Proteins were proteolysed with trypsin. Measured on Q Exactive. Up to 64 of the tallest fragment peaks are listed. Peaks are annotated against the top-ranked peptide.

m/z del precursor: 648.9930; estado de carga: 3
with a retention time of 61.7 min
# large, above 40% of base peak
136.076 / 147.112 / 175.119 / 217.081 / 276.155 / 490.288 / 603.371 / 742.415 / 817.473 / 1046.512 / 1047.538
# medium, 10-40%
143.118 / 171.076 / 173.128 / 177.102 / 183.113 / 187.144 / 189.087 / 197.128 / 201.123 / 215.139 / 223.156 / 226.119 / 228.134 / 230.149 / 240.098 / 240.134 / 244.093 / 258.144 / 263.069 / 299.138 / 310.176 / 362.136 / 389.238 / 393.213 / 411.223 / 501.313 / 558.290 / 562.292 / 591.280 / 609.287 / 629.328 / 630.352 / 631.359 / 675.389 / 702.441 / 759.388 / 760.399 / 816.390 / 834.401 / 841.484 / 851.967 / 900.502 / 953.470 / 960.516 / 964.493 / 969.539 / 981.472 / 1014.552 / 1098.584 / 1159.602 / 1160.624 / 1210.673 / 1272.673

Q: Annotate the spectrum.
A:
  147.11 y(1) +K
  276.16 y(2) +E
  389.24 y(3) +I
  490.29 y(4) +T
  603.37 y(5) +I
  702.44 y(6) +V
  817.47 y(7) +D
  964.49 y(8) +M[Oxidation]
  217.08 b(2) +TD
  609.29 b(5) +TKY
  834.40 b(8) +PAG
  981.47 b(9) +F
  258.14 y(2)-H2O
  900.50 y(8)-CH4SO
  591.28 b(5)-H2O
  816.39 b(8)-H2O
  189.09 a(2)
  953.47 a(9)
  226.12 internal PAG
  362.14 internal M[Oxidation]DV
  393.21 internal TKY
  136.08 Imm-Y

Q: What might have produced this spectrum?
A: TDTKYPAGFM[Oxidation]DVITIEK 0.99
Probably co-isolated: VTEQVLAFTYK (2+), giving b(2) 201.12, y(2) 310.18, y(3) 411.22, y(4) 558.29, y(5) 629.33, y(6) 742.42, y(7) 841.48, y(8) 969.54, y(9) 1098.58